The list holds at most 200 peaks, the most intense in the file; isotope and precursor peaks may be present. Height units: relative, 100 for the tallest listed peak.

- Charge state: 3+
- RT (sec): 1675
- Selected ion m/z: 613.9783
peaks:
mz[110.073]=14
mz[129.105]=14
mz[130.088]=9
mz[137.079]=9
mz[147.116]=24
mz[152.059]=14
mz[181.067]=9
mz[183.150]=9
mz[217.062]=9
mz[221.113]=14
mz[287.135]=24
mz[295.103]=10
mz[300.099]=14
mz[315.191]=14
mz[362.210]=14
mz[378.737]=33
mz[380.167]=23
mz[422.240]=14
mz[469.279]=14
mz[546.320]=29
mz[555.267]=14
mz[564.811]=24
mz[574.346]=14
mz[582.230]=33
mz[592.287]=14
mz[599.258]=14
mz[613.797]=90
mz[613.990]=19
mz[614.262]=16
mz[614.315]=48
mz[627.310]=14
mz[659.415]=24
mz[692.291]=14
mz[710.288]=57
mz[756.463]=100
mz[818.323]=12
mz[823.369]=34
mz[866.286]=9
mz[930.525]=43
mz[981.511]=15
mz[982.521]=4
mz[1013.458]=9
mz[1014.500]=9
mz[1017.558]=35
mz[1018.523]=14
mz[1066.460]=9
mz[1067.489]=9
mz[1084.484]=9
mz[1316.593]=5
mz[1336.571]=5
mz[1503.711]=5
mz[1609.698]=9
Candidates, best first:
- NQHSDQLSSSPISQAIK - firm, 99%
Mods: none | Molecular formula: C76H126N24O29 | Calculated monoisotopic mass: 1838.9123 Da | Neutral mass: 1838.913 Da
Explained peaks:
756.463  y7
710.288  b6
930.525  y9
1017.558  y10
823.369  b7
378.737  y7++
582.230  b5
546.320  y5
147.116  y1
287.135  internal-SQA
659.415  y6
380.167  b3
110.073  Imm-H
130.088  y1-NH3
1066.460  b10-H2O
1084.484  b10

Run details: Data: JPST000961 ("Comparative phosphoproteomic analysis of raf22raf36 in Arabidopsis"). The sample was prepared from Arabidopsis thaliana. Cleavage enzyme: trypsin. Source instrument: TripleTOF 5600.